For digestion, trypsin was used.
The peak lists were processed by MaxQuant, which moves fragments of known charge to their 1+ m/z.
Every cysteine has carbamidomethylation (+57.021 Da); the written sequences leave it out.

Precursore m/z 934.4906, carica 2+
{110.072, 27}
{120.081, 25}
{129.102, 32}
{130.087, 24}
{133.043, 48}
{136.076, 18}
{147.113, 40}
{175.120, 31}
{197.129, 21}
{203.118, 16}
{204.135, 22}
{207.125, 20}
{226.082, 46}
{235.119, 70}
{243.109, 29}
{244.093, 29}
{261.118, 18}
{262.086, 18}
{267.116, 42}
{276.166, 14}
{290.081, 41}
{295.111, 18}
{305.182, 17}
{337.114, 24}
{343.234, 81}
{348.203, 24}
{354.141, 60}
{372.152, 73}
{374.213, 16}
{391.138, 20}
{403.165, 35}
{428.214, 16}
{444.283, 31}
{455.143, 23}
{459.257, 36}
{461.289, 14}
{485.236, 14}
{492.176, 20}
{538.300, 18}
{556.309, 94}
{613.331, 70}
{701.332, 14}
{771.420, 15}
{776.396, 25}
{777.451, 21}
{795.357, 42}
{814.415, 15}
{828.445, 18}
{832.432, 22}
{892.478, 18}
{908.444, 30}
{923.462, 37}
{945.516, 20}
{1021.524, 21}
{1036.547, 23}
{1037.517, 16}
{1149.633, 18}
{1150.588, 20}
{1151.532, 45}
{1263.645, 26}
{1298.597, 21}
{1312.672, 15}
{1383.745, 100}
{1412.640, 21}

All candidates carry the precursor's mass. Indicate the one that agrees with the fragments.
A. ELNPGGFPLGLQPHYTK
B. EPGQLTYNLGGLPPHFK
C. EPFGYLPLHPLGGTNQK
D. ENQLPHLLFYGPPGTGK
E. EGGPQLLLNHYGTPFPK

The answer is D, ENQLPHLLFYGPPGTGK.

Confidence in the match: very high, 99%
Peak assignments:
110.072  immonium H
120.081  immonium F
129.102  y1-H2O
130.087  y1-NH3
136.076  immonium Y
147.113  y1
204.135  y2
207.125  int. PH-CO
226.082  b2-H2O
235.119  int. PH
243.109  int. NQ
244.093  b2
305.182  y3
348.203  int. LPH
354.141  b3-H2O
372.152  b3
459.257  y5
461.289  int. LPHL
485.236  b4
538.300  y6-H2O
556.309  y6
613.331  y7
701.332  b6-H2O
771.420  int. PHLLFY
776.396  y8
814.415  b7-H2O
832.432  b7
923.462  y9
945.516  b8
1036.547  y10
1149.633  y11
1312.672  b11
1383.745  y13